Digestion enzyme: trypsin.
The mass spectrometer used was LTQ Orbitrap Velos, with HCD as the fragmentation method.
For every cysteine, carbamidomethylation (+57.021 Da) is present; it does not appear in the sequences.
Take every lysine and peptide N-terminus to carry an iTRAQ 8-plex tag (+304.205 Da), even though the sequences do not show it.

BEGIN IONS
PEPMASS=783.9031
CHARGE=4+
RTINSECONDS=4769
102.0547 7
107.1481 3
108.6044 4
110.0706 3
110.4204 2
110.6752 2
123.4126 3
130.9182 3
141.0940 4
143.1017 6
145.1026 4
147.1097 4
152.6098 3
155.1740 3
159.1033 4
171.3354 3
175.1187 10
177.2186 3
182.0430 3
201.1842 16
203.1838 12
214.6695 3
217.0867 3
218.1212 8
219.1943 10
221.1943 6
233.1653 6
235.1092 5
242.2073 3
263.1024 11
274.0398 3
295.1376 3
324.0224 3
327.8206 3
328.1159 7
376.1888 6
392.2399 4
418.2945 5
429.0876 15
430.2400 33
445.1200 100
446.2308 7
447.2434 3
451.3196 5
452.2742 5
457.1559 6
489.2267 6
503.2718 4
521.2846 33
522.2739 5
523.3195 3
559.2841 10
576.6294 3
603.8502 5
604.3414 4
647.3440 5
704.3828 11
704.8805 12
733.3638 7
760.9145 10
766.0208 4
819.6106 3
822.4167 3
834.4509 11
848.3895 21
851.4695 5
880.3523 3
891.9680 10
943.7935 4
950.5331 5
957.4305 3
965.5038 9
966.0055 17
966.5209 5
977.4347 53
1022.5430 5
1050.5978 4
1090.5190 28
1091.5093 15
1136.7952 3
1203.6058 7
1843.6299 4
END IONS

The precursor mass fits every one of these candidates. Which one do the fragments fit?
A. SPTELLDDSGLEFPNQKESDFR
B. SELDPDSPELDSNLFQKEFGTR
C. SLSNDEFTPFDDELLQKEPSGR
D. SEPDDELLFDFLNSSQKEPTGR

The answer is SEPDDELLFDFLNSSQKEPTGR, option D.

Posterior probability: 0.99
Peak assignments:
imm E: 102.0547
y1: 175.1187
int PDD: 328.1159
int LFD: 376.1888
b1: 392.2399
y4: 430.2400
int EPDD: 457.1559
b2-H2O: 503.2718
b2: 521.2846
y5: 559.2841
y8^2: 603.8502
y8^2 M+1: 604.3414
y9^2: 647.3440
y10^2: 704.3828
y10^2 M+1: 704.8805
b4: 733.3638
y11^2: 760.9145
y12^2: 834.4509
b5: 848.3895
y13^2: 891.9680
y14^2: 965.5038
y14^2 M+1: 966.0055
y14^2 M+2: 966.5209
b6: 977.4347
b7: 1090.5190
b7 M+1: 1091.5093
b8: 1203.6058